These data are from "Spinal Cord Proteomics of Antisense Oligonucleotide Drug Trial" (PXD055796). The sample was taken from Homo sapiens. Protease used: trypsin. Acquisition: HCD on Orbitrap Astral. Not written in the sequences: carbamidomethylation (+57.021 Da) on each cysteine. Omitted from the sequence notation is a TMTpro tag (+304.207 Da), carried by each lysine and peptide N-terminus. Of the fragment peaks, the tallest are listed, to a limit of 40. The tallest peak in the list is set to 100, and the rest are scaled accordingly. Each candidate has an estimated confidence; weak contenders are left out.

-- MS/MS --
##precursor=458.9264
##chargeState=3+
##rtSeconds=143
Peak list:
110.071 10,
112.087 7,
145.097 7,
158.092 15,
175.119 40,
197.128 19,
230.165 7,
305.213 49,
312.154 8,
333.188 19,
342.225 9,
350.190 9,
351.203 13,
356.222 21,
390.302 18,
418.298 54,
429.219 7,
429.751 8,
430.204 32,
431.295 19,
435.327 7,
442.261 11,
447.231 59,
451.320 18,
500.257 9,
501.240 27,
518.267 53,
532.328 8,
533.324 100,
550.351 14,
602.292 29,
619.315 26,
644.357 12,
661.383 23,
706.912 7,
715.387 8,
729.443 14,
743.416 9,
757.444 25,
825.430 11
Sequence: unidentified